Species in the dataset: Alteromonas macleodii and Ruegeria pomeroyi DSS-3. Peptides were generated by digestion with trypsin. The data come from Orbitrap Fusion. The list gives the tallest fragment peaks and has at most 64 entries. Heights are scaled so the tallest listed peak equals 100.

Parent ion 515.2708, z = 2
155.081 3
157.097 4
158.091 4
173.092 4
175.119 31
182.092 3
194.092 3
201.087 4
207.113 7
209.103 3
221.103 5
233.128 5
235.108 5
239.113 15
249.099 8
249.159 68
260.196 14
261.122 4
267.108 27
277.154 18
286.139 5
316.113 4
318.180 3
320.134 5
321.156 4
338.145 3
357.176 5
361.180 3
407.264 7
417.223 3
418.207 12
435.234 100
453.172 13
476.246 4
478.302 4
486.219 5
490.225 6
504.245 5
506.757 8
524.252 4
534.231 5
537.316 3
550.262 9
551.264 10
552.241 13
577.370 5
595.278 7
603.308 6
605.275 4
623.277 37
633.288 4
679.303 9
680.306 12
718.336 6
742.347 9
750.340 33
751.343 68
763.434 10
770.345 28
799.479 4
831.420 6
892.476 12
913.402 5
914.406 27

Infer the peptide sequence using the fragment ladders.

With m/z 515.2708 and charge 2+, the precursor has a neutral mass of 1028.527 Da.

y series, read from the C-terminus, beginning at water plus a proton (19.018):
y2 260.196: +241.178 = a gap, perhaps K + L/I
y3 407.264: +147.068 = F
y4 478.302: +71.038 = A
y5 577.370: +99.068 = V
y ion 763.434: +186.064 = a gap, perhaps W, or A + D, or E + G
y ion 892.476: +129.042 = E
Beyond the last y ion, up to the whole peptide (MH+): 137.06 = H

b ions: N-terminus first, starting mass one proton (1.007):
b2 267.108: +266.101 = a gap, perhaps E + H
b3 338.145: +71.037 = A
b4 453.172: +115.027 = D
b5 552.241: +99.069 = V
b6 623.277: +71.036 = A
b7 770.345: +147.068 = F
Subtract the last b ion from the whole peptide (MH+, less water): 241.18 = a gap, perhaps K + L/I

Combined: HEADVAF[gap 241.178]. These steps give only the mass of each gap.

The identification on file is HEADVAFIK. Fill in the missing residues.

IK weighs 241.179, for the gap of 241.178.
Calculated mass 1028.529 Da; observed 1028.527 Da.

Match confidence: secure
Labelled peaks: 239.113 (a2); 249.099 (b2-H2O); 260.196 (y2); 267.108 (b2); 286.139 (ADV internal); 316.113 (EAD internal); 318.180 (VAF internal); 320.134 (b3-H2O); 338.145 (b3); 357.176 (ADVA internal); 407.264 (y3); 453.172 (b4); 478.302 (y4); 506.757 (parent-NH3++); 534.231 (b5-H2O); 552.241 (b5); 577.370 (y5); 595.278 (a6); 623.277 (b6); 742.347 (a7); 763.434 (y7); 770.345 (b7); 892.476 (y8)
Likely interfering peptide: LYAEDPYR, charge 2, m/z 513.75; its peaks: 175.119 (y1); 277.154 (b2); 435.234 (y3); 550.262 (y4); 679.303 (y5); 750.340 (y6); 913.402 (y7)